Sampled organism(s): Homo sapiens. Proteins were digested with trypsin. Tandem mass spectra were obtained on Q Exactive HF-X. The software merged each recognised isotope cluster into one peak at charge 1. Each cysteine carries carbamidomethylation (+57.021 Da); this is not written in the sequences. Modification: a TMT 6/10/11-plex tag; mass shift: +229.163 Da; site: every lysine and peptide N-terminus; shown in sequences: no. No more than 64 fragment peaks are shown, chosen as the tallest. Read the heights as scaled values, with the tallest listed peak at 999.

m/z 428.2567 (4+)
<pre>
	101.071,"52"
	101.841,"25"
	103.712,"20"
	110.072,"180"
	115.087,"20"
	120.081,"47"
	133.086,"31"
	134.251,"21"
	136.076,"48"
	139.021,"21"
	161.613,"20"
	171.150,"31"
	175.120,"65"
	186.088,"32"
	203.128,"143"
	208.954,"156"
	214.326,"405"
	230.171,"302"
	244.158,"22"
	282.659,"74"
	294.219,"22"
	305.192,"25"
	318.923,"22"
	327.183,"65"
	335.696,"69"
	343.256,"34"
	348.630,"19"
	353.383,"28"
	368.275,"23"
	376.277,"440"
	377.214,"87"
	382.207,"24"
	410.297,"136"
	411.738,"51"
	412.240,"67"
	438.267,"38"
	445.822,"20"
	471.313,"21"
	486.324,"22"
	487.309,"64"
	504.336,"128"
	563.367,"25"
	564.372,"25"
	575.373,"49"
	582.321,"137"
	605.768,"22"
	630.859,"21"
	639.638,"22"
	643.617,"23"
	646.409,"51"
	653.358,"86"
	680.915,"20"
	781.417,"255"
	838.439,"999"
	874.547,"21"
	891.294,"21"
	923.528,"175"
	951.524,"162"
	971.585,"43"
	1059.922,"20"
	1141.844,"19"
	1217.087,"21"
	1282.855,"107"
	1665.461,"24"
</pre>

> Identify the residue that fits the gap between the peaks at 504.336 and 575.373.
For a gap of 71.037, the match is alanine (A), with residue mass 71.037.

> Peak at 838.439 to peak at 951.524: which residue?
Observed difference: 113.085. Matching residue: leucine or isoleucine (L/I). Residue mass: 113.084.

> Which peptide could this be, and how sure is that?
AHSGAQGLLAAQK (confident)

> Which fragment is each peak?
376.28: y1+
504.34: y2+
575.37: y3+
646.41: y4+
438.27: b2+
582.32: b4+
653.36: b5+
327.18: b5++
781.42: b6+
838.44: b7+
951.52: b8+
486.32: y2-H2O+
487.31: y2-NH3+
244.16: y2-NH3++
282.66: b4-H2O++
382.21: b6-H2O++
923.53: a8+
186.09: internal QG
101.07: Q immonium
110.07: H immonium
230.17: intact tag

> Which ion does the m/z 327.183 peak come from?
m/z 327.183 is due to b5++, that is, the first 5 residues (AHSGA), charge 2+.

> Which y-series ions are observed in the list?
y1, y2, y3 and y4.